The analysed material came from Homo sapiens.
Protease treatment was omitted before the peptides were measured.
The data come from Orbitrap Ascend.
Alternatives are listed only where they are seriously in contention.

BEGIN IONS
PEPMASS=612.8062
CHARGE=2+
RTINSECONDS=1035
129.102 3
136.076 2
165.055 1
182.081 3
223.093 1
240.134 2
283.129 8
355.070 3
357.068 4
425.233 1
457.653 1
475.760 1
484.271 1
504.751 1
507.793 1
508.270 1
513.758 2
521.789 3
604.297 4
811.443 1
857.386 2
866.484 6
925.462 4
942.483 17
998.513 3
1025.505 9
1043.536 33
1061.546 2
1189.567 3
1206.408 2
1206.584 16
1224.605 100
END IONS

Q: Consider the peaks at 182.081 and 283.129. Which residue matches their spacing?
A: The gap equals 101.048 and corresponds to threonine (T), which has a residue mass of 101.048.

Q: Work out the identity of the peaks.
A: 182.081 y1 +Y; 283.129 y2 +T; 857.386 y7; 240.134 b2 +[Gln->pyro-Glu]-QK; 811.443 b7; 942.483 b8 +M; 1043.536 b9 +T; 925.462 b8-NH3; 513.758 b9-NH3^2; 604.297 p-NH3^2; 1224.605 p; 136.076 imm Y

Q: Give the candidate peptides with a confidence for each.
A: [Gln->pyro-Glu]-QKKKNSNMTY
Confidence: 99%

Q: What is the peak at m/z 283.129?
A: The ion at m/z 283.129 is y2, corresponding to the last 2 residues (TY), charge 1+.

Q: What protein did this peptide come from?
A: ETS-related transcription factor Elf-3 (ELF3, P78545), residues 317 to 326.

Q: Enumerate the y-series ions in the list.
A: y1, y2 and y7.